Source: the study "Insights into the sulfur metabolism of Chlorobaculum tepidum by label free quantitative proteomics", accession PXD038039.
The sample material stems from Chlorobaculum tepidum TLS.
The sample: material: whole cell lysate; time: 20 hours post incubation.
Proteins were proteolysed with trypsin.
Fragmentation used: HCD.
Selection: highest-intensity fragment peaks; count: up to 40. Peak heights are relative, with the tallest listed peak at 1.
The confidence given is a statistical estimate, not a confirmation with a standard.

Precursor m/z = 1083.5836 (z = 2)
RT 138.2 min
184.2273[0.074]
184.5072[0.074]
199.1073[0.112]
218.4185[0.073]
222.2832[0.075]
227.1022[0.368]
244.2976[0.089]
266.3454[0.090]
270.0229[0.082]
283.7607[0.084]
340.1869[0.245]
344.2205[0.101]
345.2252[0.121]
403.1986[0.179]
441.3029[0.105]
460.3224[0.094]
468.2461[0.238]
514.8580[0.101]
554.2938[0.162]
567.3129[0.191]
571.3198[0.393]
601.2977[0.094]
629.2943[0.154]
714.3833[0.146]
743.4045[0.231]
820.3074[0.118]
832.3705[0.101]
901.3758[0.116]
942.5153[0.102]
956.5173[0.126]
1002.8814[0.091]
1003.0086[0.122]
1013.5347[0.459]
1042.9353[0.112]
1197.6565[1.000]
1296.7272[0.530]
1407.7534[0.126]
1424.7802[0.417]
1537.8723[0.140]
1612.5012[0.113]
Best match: [-17.0265]-QKYPELQVIAGNVATPEAVR
Estimated probability: 99%
Other candidates: -
Modifications: cyclisation to pyroglutamate on the N-terminus | Monoisotopic mass: 2165.1481 Da | Share of listed intensity explained: 72% | Cleavages seen: 10 of 19 | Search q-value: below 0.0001 | Protein match: Inosine-5'-monophosphate dehydrogenase (guaB, Q8KCW4) | Organism: Chlorobaculum tepidum | Neutral mass: 2165.153 Da | Stretches of unproven order: Q1-Y3, P4-E5, I9-A10, N12-V13, A14-T15, P16-E17, A18-R20
Matched peaks: 199.1073 int. TP | 227.1022 int. PE | 340.1869 int. PEL | 345.2252 y(3) | 403.1986 b(3) | 468.2461 int. PELQ | 554.2938 y(5)-NH3 | 567.3129 int. PELQV | 571.3198 y(5) | 601.2977 a(5) | 629.2943 b(5) | 743.4045 y(7) | 956.5173 y(9) | 1013.5347 y(10) | 1197.6565 y(12) | 1296.7272 y(13) | 1407.7534 y(14)-NH3 | 1424.7802 y(14) | 1537.8723 y(15)